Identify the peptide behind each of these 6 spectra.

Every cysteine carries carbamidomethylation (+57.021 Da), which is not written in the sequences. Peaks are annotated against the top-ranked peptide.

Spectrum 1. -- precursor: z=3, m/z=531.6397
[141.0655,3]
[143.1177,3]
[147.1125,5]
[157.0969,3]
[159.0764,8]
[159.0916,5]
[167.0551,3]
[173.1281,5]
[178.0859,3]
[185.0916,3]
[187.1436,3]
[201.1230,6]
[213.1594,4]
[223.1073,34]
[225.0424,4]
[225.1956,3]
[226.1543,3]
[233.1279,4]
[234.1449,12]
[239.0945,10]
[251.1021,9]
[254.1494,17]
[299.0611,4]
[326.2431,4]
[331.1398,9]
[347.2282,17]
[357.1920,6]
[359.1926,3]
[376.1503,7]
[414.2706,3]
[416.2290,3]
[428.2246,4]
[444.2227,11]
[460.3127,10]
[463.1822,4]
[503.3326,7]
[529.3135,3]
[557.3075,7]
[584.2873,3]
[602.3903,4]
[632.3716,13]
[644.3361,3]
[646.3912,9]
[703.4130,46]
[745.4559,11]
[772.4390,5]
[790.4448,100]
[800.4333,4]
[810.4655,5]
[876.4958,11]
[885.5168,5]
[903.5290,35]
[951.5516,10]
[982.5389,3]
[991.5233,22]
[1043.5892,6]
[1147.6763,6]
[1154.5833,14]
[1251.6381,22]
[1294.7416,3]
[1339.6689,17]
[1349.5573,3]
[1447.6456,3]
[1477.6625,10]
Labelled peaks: 147.1125 (y1), 602.3903 (y5), 951.5516 (y8), 1147.6763 (y10), 1294.7416 (y11), 991.5233 (b9), 428.2246 (b4-H2O)
Proposed sequence: QGIFPVSYVEVVKK
Chance of being right: 90%
Modified residues: none
Formula: C76H121N17O20
Matched intensity: 9%
Protein match: Sorbin and SH3 domain-containing protein 2 (SORBS2, O94875)
Residues: 986-999
Taxon: Homo sapiens

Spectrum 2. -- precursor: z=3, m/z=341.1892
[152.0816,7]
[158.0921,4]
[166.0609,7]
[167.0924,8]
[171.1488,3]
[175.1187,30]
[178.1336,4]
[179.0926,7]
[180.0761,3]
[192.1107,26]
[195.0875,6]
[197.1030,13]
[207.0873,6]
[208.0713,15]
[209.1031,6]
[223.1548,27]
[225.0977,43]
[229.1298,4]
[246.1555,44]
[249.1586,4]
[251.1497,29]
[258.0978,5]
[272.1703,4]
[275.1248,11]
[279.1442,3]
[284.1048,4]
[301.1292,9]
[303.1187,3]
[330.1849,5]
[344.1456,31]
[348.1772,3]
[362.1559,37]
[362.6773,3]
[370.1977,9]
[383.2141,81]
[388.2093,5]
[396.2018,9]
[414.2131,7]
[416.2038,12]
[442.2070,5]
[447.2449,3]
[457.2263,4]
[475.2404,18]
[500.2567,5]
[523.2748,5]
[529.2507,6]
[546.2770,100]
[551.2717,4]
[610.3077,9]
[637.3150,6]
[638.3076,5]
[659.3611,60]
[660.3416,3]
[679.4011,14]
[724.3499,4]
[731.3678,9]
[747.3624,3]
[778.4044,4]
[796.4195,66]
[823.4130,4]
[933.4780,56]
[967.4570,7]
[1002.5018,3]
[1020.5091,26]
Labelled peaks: 175.1187 (y1), 500.2567 (y4), 637.3150 (y5), 724.3499 (y6), 362.6773 (y6²⁺), 823.4130 (y7), 158.0921 (y1-NH3), 396.2018 (y3-NH3), 171.1488 (a2)
Proposed sequence: VVVSHSTHR
Chance of being right: 90%
Modified residues: none
Formula: C43H72N16O13
Matched intensity: 7%
Protein match: Eukaryotic translation initiation factor 3 subunit M (EIF3M, Q7L2H7)
Residues: 332-340
Taxon: Homo sapiens

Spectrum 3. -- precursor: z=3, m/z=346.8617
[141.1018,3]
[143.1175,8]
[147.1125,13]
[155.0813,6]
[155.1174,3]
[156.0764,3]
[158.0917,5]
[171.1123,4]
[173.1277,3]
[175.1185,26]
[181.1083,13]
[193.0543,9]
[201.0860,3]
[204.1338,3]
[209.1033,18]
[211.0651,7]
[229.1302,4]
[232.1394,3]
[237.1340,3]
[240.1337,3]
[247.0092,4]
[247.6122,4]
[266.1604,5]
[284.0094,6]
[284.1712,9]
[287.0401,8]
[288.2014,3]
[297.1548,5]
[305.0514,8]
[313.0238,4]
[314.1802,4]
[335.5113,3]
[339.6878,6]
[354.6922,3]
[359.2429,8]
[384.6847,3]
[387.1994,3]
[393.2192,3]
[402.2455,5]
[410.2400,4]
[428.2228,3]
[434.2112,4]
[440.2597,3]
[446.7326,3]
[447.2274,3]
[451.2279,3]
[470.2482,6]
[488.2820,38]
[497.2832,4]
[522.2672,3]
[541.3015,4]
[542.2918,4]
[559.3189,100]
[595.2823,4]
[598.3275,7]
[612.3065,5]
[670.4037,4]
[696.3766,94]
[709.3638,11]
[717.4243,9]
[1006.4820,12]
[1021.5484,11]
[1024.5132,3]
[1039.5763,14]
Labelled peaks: 147.1125 (y1), 284.1712 (y2), 497.2832 (y4), 612.3065 (y5), 314.1802 (b3), 542.2918 (b5), 446.7326 (b8²⁺), 266.1604 (y2-H2O), 595.2823 (y5-NH3), 354.6922 (y6-NH3²⁺), 447.2274 (y8-NH3²⁺), 240.1337 (b2-NH3), 297.1548 (b3-NH3), 410.2400 (b4-NH3)
Proposed sequence: KQGLDNVHK
Chance of being right: 90%
Modified residues: none
Formula: C44H75N15O14
Matched intensity: 12%
Protein match: Kinesin light chain 1 (KLC1, Q07866)
Residues: 495-503
Taxon: Homo sapiens

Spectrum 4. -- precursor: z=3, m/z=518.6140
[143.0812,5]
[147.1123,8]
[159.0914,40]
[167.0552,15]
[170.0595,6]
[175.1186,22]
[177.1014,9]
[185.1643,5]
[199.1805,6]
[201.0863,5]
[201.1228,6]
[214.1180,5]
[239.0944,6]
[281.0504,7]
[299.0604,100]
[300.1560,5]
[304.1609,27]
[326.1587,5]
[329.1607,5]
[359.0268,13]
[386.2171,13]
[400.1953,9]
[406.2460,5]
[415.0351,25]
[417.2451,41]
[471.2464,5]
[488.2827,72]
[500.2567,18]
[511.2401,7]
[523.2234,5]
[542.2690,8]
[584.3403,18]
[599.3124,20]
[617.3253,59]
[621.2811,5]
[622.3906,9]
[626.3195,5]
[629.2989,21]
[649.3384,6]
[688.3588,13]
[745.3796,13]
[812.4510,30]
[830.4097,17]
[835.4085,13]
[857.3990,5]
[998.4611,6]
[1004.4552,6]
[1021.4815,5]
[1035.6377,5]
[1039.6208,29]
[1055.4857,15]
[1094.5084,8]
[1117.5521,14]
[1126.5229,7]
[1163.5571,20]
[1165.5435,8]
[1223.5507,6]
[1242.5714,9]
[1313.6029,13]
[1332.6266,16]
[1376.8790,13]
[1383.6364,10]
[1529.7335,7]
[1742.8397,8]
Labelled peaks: 175.1186 (y1), 386.2171 (y3), 500.2567 (y4), 629.2989 (y5), 584.3403 (b6), 812.4510 (b8), 626.3195 (y11-H2O²⁺)
Proposed sequence: KGVEGLIDIENPNR
Chance of being right: 90%
Modified residues: none
Formula: C66H112N20O23
Matched intensity: 13%
Protein match: 28 kDa heat- and acid-stable phosphoprotein (PDAP1, Q13442)
Residues: 75-88
Taxon: Homo sapiens

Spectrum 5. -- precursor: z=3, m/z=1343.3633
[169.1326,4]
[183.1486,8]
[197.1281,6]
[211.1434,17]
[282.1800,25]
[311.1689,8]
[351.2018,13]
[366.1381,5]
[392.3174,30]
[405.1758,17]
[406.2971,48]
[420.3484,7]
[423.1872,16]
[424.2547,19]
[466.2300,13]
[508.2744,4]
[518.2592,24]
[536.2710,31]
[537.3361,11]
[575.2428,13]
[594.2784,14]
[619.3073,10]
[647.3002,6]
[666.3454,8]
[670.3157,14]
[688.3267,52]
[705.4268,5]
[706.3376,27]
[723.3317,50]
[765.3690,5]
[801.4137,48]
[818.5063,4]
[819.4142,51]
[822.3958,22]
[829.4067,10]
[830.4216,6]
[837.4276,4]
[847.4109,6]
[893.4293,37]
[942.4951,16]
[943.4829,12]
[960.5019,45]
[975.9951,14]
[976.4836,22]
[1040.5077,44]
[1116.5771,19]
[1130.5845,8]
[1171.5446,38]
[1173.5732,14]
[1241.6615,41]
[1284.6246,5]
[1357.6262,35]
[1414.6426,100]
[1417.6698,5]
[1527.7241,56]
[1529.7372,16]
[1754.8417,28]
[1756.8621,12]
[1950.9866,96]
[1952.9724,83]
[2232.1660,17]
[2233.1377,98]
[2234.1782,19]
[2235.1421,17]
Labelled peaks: 351.2018 (y3), 466.2300 (y4), 594.2784 (y5), 723.3317 (y6), 822.3958 (y7), 893.4293 (y8), 1040.5077 (y9), 1171.5446 (y10), 1357.6262 (y11), 1414.6426 (y12), 1527.7241 (y13), 1754.8417 (y16), 1950.9866 (y18), 975.9951 (y18²⁺), 2232.1660 (y21), 1116.5771 (y21²⁺), 423.1872 (b4), 536.2710 (b5), 837.4276 (b8), 670.3157 (y11-H2O²⁺), 405.1758 (b4-H2O), 518.2592 (b5-H2O), 706.3376 (b7-H2O), 819.4142 (b8-H2O), 508.2744 (a5), 169.1326 (int. PV-CO), 183.1486 (int. IP-CO), 197.1281 (int. PV), 211.1434 (int. IP), 282.1800 (int. PLA), 311.1689 (int. PVGG), 424.2547 (int. PVGGI), 537.3361 (int. PVGGII), 647.3002 (int. PETVGY)
Proposed sequence: SYTAISTIPETVGYSLLPLAPVGGIIGWMFAVEQDGFK
Chance of being right: 90%
Modified residues: none
Formula: C189H287N41O54S
Matched intensity: 57%
Protein match: Nidogen-1 (NID1, P14543)
Residues: 469-506
Taxon: Homo sapiens

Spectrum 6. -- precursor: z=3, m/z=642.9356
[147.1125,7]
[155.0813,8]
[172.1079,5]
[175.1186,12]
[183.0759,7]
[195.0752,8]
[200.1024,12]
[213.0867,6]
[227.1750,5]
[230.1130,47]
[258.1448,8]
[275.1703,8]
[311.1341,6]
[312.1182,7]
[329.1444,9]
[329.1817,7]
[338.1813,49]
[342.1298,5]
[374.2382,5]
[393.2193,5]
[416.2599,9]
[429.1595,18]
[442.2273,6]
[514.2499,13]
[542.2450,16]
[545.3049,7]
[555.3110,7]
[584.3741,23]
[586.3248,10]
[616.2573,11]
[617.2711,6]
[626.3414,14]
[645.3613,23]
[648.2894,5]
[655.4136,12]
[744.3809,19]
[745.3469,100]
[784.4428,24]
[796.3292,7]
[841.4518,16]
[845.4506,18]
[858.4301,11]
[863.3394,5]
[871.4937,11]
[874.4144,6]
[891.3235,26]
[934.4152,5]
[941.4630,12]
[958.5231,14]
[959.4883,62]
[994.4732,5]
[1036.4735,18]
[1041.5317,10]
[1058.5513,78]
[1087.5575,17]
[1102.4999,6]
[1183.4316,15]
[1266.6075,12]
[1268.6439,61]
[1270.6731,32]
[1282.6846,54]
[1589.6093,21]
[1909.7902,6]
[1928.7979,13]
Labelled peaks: 175.1186 (y1), 338.1813 (y2), 1036.4735 (y7), 891.3235 (b7), 1183.4316 (b9), 1589.6093 (b12)
Proposed sequence: CDRDNTEYEKYDYR
Chance of being right: 90%
Modified residues: only the fixed ones
Formula: C80H115N23O31S
Matched intensity: 13%
Protein match: Exostosin-1 (EXT1, Q16394)
Residues: 312-325
Taxon: Homo sapiens

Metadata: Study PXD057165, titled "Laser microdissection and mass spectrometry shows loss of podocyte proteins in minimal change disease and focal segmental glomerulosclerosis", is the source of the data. The sample was prepared from Homo sapiens. Observational proteomic study comparing podocyte proteins in laser-microdissected glomeruli from kidney biopsies of adults with minimal change disease and primary focal segmental glomerulosclerosis against membranous nephropathy (proteinuric control) and time-zero kidney transplant biopsies (nonproteinuric control). Each case was processed and analysed separately by label-free LC-MS/MS. Sample details: material: kidney glomeruli (laser-microdissected, FFPE biopsy); clinical group: membranous nephropathy. Protease for the digest: trypsin. What were the spectra measured on? Q Exactive.